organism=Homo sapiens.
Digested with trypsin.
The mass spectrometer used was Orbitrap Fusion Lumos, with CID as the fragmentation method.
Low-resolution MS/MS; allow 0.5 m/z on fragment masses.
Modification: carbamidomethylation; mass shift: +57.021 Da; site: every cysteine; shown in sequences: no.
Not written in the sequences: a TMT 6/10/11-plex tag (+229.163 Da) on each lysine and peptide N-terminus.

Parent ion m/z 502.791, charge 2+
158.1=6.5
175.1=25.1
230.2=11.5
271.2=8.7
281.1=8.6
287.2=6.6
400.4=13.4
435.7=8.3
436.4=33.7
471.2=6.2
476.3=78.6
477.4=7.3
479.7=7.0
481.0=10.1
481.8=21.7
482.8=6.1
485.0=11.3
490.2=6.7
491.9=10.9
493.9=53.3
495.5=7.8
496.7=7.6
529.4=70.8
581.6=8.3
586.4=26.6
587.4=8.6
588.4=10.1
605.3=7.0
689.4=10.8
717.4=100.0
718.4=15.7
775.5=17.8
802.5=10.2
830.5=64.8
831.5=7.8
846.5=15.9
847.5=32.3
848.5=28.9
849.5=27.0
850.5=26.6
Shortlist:
1) GLEGMIR, 99%
Modified residues: only the fixed ones | Elemental formula: C40[13C]4H78N11[15N]O12S | Calculated monoisotopic mass: 1003.5687 Da | Share of listed intensity explained: 61% | Bonds covered: 6 of 6 | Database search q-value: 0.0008 | Protein's organism: Homo sapiens | Residues the ladder does not order: none
Marked peaks:
158.1	y1-NH3
175.1	y1
271.2	y2-NH3
287.2	b1
400.4	b2
476.3	y4
477.4	y4 iso1
493.9	precursor-H2O(2+)
529.4	b3
586.4	b4
588.4	y5-NH3
605.3	y5
689.4	a5
717.4	b5
718.4	y6
830.5	b6
831.5	b6 iso1